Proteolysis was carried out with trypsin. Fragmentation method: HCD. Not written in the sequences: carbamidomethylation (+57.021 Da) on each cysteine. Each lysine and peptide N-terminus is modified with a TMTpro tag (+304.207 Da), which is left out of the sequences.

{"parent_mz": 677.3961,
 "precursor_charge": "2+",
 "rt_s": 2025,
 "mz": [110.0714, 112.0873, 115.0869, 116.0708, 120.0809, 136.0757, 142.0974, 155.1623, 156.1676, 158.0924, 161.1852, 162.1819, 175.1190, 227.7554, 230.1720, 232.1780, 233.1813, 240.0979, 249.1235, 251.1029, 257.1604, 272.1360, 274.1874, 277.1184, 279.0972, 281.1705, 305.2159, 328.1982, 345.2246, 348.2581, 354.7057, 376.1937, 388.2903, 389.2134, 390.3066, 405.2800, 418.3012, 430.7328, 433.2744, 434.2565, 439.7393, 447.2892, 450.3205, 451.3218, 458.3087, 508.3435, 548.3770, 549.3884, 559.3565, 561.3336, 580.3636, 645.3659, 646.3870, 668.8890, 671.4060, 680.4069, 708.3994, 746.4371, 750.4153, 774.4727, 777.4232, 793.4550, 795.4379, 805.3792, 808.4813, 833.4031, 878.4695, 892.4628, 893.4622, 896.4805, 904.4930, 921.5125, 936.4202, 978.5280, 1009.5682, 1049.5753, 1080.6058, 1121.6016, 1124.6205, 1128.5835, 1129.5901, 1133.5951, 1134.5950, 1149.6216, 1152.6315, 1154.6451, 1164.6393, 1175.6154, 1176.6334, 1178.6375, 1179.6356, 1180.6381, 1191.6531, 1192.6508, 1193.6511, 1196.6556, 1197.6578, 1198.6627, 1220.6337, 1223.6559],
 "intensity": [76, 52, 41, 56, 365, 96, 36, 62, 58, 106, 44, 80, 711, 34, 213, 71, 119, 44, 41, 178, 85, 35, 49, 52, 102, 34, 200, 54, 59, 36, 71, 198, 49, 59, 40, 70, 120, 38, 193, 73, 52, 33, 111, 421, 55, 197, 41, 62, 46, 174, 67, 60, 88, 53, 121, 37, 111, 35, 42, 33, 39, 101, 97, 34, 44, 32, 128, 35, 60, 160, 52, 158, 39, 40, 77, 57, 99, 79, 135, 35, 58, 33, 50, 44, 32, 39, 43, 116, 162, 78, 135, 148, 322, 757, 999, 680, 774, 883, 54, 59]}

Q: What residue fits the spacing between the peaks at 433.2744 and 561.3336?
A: The observed gap, 128.0592, agrees with the residue mass of glutamine (Q), 128.0586.

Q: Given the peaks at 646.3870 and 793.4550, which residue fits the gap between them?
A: Gap of 147.0680 observed, consistent with residue mass 147.0684 for phenylalanine (F).

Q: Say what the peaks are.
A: y(1) +R = 175.12 | y(2) +V = 274.19 | y(3) +A = 345.22 | y(4) +L = 458.31 | y(5) +T = 559.36 | y(6) +S = 646.39 | y(7) +F = 793.46 | y(8) +Q = 921.51 | b(1) +Q = 433.27 | b(2) +Q = 561.33 | b(3) +F = 708.40 | b(4) +S = 795.44 | b(5) +T = 896.48 | b(6) +L = 1009.57 | b(7) +A = 1080.61 | y(1)-NH3 = 158.09 | y(2)-NH3 = 257.16 | y(3)-NH3 = 328.20 | y(8)-NH3 = 904.49 | b(4)-H2O = 777.42 | b(5)-H2O = 878.47 | a(1) = 405.28 | a(3) = 680.41 | p-NH3²⁺ = 668.89 | R-NH3 immonium = 112.09 | F immonium = 120.08 | whole tag = 305.22

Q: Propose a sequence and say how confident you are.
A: QQFSTLAVR (99%)

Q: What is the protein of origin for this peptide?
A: Glutamine and serine-rich protein 1 (QSER1, Q2KHR3), residues 1163 to 1171.

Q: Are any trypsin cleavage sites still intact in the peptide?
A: None present.

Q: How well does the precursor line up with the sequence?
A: Referenced to the computed m/z of 677.3941, the error is +2.9 ppm.